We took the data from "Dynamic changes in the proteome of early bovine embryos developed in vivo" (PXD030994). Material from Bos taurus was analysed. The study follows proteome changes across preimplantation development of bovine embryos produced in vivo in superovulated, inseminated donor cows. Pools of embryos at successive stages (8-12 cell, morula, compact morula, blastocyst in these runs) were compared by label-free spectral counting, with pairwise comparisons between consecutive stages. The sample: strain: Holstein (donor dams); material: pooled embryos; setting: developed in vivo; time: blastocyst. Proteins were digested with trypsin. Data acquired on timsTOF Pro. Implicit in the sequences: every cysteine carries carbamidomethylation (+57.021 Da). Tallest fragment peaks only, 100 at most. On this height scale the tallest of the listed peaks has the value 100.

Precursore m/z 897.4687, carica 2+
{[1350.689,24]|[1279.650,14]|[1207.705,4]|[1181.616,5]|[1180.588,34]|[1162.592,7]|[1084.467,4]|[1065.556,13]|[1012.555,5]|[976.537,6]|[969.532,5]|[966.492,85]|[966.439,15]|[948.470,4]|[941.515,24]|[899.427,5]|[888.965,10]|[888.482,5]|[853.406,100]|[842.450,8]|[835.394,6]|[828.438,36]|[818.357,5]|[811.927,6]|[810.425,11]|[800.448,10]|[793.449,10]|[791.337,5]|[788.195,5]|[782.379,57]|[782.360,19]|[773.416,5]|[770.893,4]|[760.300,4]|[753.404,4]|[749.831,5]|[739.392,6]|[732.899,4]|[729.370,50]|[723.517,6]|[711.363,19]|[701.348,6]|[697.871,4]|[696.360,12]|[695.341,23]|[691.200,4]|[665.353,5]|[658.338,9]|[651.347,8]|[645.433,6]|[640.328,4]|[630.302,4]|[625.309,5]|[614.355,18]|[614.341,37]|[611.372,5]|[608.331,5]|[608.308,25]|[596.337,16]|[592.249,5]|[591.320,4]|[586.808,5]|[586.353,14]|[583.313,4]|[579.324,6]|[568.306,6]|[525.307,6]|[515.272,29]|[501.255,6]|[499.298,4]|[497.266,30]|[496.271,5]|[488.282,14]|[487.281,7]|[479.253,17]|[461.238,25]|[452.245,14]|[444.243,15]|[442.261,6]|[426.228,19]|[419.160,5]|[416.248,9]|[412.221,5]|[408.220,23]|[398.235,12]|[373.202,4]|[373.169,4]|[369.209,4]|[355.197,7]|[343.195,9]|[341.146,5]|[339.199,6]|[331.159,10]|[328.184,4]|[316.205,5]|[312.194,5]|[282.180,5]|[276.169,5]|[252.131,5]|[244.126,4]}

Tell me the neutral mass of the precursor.
Applying (m/z − 1.00728) × 2 yields 1792.923 Da.

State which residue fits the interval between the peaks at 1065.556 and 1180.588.
A difference of 115.032 is observed; it matches aspartate (D), residue mass 115.027.

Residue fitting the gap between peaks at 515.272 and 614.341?
A gap of 99.069 fits valine (V), residue mass 99.068.

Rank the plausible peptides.
ATASLAVDVIASSFGQTR
P(correct): 0.99

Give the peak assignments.
853.406 y8 | 966.492 y9 | 782.379 y7 | 729.370 b8 | 614.341 b7 | 828.438 b9 | 1180.588 y11 | 497.266 b6-H2O | 515.272 b6 | 608.308 y5 | 461.238 y4 | 1350.689 y13 | 941.515 b10 | 695.341 y6 | 711.363 b8-H2O | 426.228 b5-H2O | 596.337 b7-H2O | 444.243 b5 | 586.353 a7 | 1279.650 y12 | 1065.556 y10 | 810.425 b9-H2O | 800.448 a9 | 331.159 b4 | 343.195 internal-ASLA | 416.248 a5 | 487.281 a6 | 835.394 y8-H2O | 1012.555 b11 | 373.202 internal-TASL | 948.470 y9-H2O | 328.184 internal-DVI | 244.126 b3 | 640.328 y12 2+

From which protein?
Arginase-2, mitochondrial (ARG2, Q58DL1), residues 310 to 327; the same sequence is also encoded elsewhere (other genes: 1).

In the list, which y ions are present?
y4, y5, y6, y7, y8, y9, y10, y11, y12 and y13.